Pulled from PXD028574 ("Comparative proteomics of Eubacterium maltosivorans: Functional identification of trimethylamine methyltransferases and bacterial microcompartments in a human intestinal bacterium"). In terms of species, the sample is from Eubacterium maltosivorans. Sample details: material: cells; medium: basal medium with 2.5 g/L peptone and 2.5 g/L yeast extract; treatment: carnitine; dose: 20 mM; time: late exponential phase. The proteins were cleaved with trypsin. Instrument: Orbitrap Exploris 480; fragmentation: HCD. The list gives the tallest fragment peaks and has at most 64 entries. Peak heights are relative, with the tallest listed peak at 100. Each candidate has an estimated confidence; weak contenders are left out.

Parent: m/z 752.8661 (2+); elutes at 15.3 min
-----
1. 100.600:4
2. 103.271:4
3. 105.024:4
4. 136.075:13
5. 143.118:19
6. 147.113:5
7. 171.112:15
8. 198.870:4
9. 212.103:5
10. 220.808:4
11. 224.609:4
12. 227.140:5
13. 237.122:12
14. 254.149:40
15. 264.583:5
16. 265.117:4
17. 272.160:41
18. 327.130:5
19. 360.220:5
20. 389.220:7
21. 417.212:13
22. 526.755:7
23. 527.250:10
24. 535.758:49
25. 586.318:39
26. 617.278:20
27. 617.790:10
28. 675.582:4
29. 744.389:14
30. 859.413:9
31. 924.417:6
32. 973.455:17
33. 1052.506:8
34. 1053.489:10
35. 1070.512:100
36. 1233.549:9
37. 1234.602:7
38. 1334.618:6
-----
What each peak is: 147.113 [y1 +K], 360.220 [y3 +NV], 586.318 [y5 +PE], 744.389 [y7 +GT], 859.413 [y8 +D], 973.455 [y9 +N], 1070.512 [y10 +P], 535.758 [y10(2+)], 1334.618 [y12 +TY], 171.112 [b2 +GI], 272.160 [b3 +T], 1052.506 [y10-H2O], 1053.489 [y10-NH3], 526.755 [y10-H2O(2+)], 254.149 [b3-H2O], 417.212 [b4-H2O], 143.118 [a2], 212.103 [internal PN], 237.122 [internal TY-CO], 265.117 [internal TY], 327.130 [internal PND], 136.075 [imm. Y]
Rank 1: GITYPNDGTPENVK (very high, 99%)
PTMs: none
Chemical formula: C65H101N17O24
Calculated mass: 1503.7205 Da
Species: Eubacterium maltosivorans
Neutral mass: 1503.718 Da